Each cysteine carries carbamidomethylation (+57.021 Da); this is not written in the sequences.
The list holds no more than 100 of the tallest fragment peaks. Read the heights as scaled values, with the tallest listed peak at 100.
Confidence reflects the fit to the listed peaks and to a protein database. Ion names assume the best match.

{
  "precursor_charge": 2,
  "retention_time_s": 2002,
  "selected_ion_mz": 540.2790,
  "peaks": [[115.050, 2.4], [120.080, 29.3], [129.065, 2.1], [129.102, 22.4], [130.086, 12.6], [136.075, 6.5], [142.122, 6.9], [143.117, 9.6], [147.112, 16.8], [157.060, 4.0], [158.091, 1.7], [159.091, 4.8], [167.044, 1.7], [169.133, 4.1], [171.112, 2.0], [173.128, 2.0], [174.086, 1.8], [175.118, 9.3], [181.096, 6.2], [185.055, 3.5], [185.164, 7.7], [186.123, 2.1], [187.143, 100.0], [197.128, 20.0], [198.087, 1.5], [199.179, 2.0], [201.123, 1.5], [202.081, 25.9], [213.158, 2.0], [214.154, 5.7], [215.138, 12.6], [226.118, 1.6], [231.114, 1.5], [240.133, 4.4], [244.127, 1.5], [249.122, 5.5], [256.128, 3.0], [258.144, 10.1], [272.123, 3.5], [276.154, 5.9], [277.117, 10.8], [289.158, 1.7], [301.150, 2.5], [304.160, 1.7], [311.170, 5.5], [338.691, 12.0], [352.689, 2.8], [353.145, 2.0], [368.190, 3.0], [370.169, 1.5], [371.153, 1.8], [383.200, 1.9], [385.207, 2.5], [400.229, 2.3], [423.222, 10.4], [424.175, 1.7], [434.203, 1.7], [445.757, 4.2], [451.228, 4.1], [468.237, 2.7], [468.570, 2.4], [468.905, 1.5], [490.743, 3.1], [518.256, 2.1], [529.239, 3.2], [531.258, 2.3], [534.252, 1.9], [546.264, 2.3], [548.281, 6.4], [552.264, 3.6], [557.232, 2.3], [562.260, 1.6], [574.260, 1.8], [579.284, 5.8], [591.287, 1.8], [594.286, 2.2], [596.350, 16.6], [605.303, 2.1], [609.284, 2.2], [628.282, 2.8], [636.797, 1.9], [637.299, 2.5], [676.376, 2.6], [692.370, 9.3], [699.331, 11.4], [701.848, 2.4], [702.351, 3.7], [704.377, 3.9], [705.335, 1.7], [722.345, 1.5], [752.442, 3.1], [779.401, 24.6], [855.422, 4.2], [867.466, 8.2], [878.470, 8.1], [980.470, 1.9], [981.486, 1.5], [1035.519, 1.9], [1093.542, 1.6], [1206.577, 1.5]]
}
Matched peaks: [(175.118, "y1 +R"), (304.160, "y2 +E"), (451.228, "y3 +F"), (579.284, "y4 +Q"), (692.370, "y5 +L"), (779.401, "y6 +S"), (878.470, "y7 +V"), (202.081, "b2 +SN"), (301.150, "b3 +V"), (158.091, "y1-NH3"), (434.203, "y3-NH3"), (562.260, "y4-NH3"), (185.055, "b2-NH3"), (370.169, "b4-H2O"), (371.153, "b4-NH3"), (174.086, "a2"), (518.256, "internal LQFE"), (120.080, "F immonium")]
What it could be:
1. SNVSLQFER: near certain
Modifications: none
Formula: C46H74N14O16
Mass error: +2.5 ppm
Explained intensity: 22%
From protein: glutamine--tRNA ligase (PTTT1_LOCUS11366, A0A8J9X1D8)
Observed mass: 1078.543 Da
Order not fixed by the main ion series: S1-N2

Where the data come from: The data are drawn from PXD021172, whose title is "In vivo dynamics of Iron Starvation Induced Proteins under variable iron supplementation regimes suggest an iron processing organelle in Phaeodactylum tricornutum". Sample source (organism): Phaeodactylum tricornutum. Sample details: material: cells. Proteins were cut into peptides with trypsin. The mass spectrometer was Q Exactive Plus.